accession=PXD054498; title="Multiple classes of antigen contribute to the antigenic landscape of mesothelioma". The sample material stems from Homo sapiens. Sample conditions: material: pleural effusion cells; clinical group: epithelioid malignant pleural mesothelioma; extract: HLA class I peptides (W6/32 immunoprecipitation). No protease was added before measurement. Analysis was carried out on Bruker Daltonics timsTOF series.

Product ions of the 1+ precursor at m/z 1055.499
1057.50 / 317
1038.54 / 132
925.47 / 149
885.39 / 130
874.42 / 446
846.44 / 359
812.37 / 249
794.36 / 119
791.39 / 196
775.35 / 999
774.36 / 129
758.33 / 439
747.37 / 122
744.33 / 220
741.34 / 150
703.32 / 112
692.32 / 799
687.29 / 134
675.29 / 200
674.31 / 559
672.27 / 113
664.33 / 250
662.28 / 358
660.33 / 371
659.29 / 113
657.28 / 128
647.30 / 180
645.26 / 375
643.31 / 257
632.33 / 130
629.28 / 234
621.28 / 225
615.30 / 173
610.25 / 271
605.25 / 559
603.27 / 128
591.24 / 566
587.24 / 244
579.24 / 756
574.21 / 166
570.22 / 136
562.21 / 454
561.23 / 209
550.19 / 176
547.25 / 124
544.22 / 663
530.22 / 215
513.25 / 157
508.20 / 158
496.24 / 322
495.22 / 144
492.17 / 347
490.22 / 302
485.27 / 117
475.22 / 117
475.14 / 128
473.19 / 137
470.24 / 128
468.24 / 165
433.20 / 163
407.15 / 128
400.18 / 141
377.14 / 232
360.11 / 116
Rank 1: AVIDNFDVY - near certain, 98%
Modifications: none | Elemental formula: C49H70N10O16 | Matched intensity: 22% | Backbone bonds with an ion: 6 of 8 | Protein: Atrial natriuretic peptide receptor 1 (NPR1, P16066) | Position in protein: 910-918 | Species: Homo sapiens | Observed mass: 1054.492 Da | Order taken from the database: A1-V2, I3-D4
Fragment ions:
* 657.28 = y5
* 885.39 = y7
* 513.25 = b5
* 660.33 = b6
* 775.35 = b7
* 874.42 = b8
* 496.24 = b5-NH3
* 643.31 = b6-NH3
* 758.33 = b7-NH3
* 485.27 = a5
* 632.33 = a6
* 747.37 = a7